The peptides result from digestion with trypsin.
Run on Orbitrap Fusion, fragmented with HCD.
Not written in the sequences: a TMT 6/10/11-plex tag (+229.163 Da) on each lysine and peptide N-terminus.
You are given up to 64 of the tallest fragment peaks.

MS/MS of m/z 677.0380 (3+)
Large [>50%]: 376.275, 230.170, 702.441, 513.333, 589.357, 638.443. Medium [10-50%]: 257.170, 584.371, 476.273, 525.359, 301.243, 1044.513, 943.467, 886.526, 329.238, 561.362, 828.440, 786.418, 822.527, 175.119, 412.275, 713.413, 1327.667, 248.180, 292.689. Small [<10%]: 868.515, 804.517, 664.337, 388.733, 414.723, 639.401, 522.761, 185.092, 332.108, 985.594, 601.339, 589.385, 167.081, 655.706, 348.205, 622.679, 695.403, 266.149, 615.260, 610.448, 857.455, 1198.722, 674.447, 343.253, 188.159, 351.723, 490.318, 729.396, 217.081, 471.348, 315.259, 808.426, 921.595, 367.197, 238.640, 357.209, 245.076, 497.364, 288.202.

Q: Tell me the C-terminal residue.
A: K, that is, lysine.

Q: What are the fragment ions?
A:
internal-PS-H2O: 167.081
internal-PS: 185.092
internal-TD: 217.081
intact tag: 230.170
internal-DE: 245.076
y2++: 257.170
y3++: 292.689
a1+: 301.243
b1+: 329.238
internal-TDD: 332.108
y4-H2O++: 348.205
y4++: 357.209
y1+: 376.275
b2-CH4SO+: 412.275
y5++: 414.723
b2+: 476.273
y2+: 513.333
y7++: 522.761
b3-CH4SO+: 525.359
a3+: 561.362
y3+: 584.371
b3+: 589.357
internal-PSVTDD: 615.260
b4-CH4SO+: 638.443
prec-CH4SO+++: 655.706
y10++: 664.337
a4+: 674.447
y4-H2O+: 695.403
b4+: 702.441
y4+: 713.413
b6-CH4SO+: 822.527
y5+: 828.440
b6-H2O+: 868.515
b6+: 886.526
b7-CH4SO+: 921.595
y6+: 943.467
b7+: 985.594
y7+: 1044.513
y10+: 1327.667

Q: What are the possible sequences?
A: VM[Oxidation]ILPSVTDDEAHK - confident, 99%